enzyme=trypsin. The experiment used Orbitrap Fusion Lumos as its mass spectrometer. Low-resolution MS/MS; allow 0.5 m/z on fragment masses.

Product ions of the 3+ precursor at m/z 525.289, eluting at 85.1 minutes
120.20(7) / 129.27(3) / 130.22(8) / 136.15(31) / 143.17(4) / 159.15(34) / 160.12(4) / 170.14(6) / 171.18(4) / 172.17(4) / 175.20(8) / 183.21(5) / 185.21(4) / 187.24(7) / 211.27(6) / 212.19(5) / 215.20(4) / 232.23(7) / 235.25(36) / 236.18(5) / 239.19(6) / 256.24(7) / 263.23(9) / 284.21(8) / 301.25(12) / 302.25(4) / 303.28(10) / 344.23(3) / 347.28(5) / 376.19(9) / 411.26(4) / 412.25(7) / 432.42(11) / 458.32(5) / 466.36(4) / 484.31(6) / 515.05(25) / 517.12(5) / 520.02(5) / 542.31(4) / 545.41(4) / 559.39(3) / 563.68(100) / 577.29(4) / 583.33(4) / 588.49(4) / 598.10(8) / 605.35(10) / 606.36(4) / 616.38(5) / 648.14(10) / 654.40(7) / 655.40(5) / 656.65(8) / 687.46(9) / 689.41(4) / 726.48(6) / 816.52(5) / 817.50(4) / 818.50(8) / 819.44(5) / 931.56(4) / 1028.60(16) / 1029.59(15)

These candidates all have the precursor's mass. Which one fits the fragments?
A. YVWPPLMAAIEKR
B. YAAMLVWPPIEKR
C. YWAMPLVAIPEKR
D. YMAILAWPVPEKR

A, which is YVWPPLMAAIEKR.

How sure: 99%
Fragment ions: immonium Y at 136.15, immonium W at 159.15, y(1) at 175.20, a(2) at 235.25, b(2) at 263.23, y(2) at 303.28, y(6) 2+ at 344.23, y(10) 3+ at 376.19, y(3) at 432.42, y(8) 2+ at 466.36, y(9) 2+ at 515.05, y(4) at 545.41, y(10) 2+ at 563.68, y(5) at 616.38, y(11) 2+ at 656.65, y(6) at 687.46, y(7) at 818.50, y(7) iso1 at 819.44, y(8) at 931.56, y(9) at 1028.60